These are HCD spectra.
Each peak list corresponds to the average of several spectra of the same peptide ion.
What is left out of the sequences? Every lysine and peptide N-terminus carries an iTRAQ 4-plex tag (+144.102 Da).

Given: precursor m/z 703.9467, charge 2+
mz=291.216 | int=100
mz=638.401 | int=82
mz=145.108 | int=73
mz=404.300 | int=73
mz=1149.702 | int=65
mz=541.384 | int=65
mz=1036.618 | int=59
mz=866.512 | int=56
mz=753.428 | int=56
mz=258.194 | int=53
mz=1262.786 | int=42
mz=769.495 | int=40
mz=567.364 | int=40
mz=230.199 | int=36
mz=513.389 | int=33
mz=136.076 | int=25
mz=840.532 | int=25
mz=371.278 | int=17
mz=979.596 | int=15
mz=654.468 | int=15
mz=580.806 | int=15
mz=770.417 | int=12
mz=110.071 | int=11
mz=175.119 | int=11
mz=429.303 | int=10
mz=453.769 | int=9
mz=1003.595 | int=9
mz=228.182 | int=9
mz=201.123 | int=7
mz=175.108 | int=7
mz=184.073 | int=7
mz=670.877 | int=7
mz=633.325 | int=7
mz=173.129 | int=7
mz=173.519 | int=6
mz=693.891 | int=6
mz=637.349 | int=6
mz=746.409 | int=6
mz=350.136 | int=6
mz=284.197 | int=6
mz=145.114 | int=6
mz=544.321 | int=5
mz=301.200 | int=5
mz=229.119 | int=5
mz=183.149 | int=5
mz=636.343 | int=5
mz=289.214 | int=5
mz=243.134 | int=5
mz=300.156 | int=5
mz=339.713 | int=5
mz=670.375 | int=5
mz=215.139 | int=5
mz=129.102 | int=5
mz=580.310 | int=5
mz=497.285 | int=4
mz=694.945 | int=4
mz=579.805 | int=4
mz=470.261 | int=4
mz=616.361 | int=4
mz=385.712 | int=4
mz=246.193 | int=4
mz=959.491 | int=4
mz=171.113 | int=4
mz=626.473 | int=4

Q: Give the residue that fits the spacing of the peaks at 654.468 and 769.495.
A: Gap: 115.027 | Match: aspartate (D) | Residue mass: 115.027

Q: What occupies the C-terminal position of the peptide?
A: Lysine, symbol K.

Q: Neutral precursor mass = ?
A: 1405.879 Da, from (m/z − 1.00728) × 2.

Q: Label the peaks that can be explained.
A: 291.216 is y1 | 638.401 is y4 | 145.108 is whole tag | 404.300 is y2 | 1149.702 is y9 | 541.384 is b4 | 1036.618 is y8 | 866.512 is y6 | 753.428 is y5 | 258.194 is b1 | 769.495 is b6 | 567.364 is y3 | 230.199 is a1 | 513.389 is a4 | 136.076 is immonium Y | 840.532 is b7 | 371.278 is b2 | 979.596 is y7 | 654.468 is b5 | 1003.595 is b8 | 201.123 is int LD-CO | 350.136 is int DAY | 284.197 is int LGL | 229.119 is int LD | 300.156 is int LDA | 694.945 is precursor-H2O++ | 171.113 is int LG | 626.473 is a5

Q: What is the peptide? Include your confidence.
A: ILGLLDAYLK
Match probability: 99%